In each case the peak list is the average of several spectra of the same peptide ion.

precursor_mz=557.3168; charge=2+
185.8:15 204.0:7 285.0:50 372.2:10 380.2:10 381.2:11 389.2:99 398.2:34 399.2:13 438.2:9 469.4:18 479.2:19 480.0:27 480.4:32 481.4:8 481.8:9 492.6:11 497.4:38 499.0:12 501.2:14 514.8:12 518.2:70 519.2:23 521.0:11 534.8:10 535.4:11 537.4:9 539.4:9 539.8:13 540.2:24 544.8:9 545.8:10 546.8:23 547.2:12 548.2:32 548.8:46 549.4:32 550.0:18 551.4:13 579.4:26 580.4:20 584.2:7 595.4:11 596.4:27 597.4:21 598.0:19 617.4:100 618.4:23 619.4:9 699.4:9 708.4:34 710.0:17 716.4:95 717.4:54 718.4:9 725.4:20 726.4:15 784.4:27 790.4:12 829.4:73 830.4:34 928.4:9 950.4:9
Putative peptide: ANVIVVENQK
Posterior probability: 99%
Runners-up: none
Modifications: none | Chemical formula: C48H84N14O16 | Calculated monoisotopic mass: 1112.6190 Da | Order not shown by the fragments: A1-N2, N8-K10
Marked peaks:
185.8 15 none
204.0 7 none
285.0 50 b3
372.2 10 y3-NH3
380.2 10 b4-H2O
381.2 11 b4-NH3
389.2 99 y3
398.2 34 b4
399.2 13 none
438.2 9 none
469.4 18 none
479.2 19 b5-H2O
480.0 27 none
480.4 32 none
481.4 8 none
481.8 9 none
492.6 11 none
497.4 38 b5
499.0 12 none
501.2 14 y4-NH3
514.8 12 none
518.2 70 y4
519.2 23 y4 iso1
521.0 11 none
534.8 10 none
535.4 11 none
537.4 9 none
539.4 9 none
539.8 13 none
540.2 24 none
544.8 9 none
545.8 10 none
546.8 23 none
547.2 12 none
548.2 32 precursor-H2O^2+
548.8 46 none
549.4 32 none
550.0 18 none
551.4 13 none
579.4 26 b6-NH3
580.4 20 none
584.2 7 none
595.4 11 none
596.4 27 b6
597.4 21 none
598.0 19 none
617.4 100 y5
618.4 23 y5 iso1
619.4 9 none
699.4 9 y6-NH3
708.4 34 b7-NH3
710.0 17 none
716.4 95 y6
717.4 54 y6 iso1
718.4 9 none
725.4 20 b7
726.4 15 none
784.4 27 none
790.4 12 none
829.4 73 y7
830.4 34 y7 iso1
928.4 9 y8
950.4 9 none

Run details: organism=Danio rerio. Fragmented using CID. Fragment tolerance: 0.5 m/z.